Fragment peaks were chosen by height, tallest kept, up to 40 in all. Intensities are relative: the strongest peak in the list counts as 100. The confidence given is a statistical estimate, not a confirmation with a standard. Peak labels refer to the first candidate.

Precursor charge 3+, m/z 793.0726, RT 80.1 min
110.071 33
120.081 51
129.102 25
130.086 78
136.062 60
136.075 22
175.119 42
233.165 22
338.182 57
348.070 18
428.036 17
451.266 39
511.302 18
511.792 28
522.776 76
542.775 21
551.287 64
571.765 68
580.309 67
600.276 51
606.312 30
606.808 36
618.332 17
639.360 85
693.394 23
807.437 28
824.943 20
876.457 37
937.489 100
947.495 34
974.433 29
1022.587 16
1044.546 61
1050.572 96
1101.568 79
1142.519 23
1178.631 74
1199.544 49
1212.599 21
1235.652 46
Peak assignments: 175.119: y1 +R, 338.182: y2 +Y, 451.266: y3 +I, 580.309: y4 +E, 693.394: y5 +I, 807.437: y6 +N, 974.433: y7 +S(+79.97), 1142.519: y9 +PA, 571.765: y9^2+, 1199.544: y10 +G, 600.276: y10^2+, 511.302: b4, 639.360: b5 +Q, 937.489: b9, 1050.572: b10 +I, 1178.631: b11 +Q, 1235.652: b12 +G, 618.332: b12^2+, 876.457: y7-98, 947.495: y8-98, 1044.546: y9-98, 522.776: y9-98^2+, 1101.568: y10-98, 551.287: y10-98^2+, 233.165: a2, 110.071: imm(H), 120.081: imm(F), 136.075: imm(Y)
Call: FLLHQPSGGIQGPAS(+79.97)NIEIYR (confidence 90%)
Modifications: phosphorylation on S15
Elemental formula: C104H162N29O33P
Theoretical neutral mass: 2376.1627 Da
Share of listed intensity explained: 79%
Bonds covered: 13 of 20
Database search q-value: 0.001
Protein: ATP-dependent Clp protease proteolytic subunit 2 (clpP2, Q9HYR9)
Location: 120-140
Neutral mass: 2376.196 Da
Stretches of unproven order: F1-H4, P6-G9, P13-A14

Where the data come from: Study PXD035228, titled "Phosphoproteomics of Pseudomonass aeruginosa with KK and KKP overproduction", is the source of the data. Taxon: Pseudomonas aeruginosa PAO1. Recorded for this sample: strain: PAO1; genotype: overexpression of pfkA-pfkB-pfpC (KKP) from pHERD20T; treatment: L-arabinose induction; medium: LB with ampicillin. Protease used: trypsin. The measurements used Q Exactive HF as the mass spectrometer and HCD for fragmentation.